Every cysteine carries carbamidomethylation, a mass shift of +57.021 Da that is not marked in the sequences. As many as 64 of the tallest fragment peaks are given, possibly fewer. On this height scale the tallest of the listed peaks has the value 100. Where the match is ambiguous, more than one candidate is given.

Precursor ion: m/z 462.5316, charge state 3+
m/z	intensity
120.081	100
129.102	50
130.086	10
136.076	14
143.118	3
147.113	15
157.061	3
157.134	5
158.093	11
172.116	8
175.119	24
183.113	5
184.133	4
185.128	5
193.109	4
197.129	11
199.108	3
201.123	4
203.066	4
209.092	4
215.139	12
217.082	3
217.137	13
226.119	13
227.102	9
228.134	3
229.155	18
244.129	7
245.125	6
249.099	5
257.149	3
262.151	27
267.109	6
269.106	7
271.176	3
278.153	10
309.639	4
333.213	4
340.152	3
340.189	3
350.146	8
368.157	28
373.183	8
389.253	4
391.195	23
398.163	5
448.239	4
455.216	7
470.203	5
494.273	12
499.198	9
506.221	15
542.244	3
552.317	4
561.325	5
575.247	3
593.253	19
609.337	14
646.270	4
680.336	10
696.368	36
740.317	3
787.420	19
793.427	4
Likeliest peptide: TEHMFFSDESR
Probability: 0.99
PTMs: none | Chemical formula: C59H84N16O21S | Calculated monoisotopic mass: 1384.5718 Da | Error: +0.9 ppm | Source protein: Pyruvate, phosphate dikinase (ppdK, Q73MK7) | Location: 579-589 | Order not shown by the fragments: T1-H3
Interpreted peaks:
mz,ion
120.081,imm(F)
158.093,y1-NH3
175.119,y1
203.066,internal SD
217.082,internal ES
245.125,y2-NH3
249.099,internal EH-H2O
262.151,y2
267.109,internal EH
269.106,internal HM
350.146,b3-H2O
368.157,b3
373.183,y3-H2O
391.195,y3
499.198,b4
506.221,y4
575.247,y5-H2O
593.253,y5
646.270,b5
740.317,y6

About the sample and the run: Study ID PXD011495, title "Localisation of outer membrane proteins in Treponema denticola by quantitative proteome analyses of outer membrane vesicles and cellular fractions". Taxonomy: Treponema denticola ATCC 35405. Conditions of this sample: strain: ATCC 35405. Digestion: trypsin. Tandem mass spectra were obtained on Q Exactive by means of HCD fragmentation.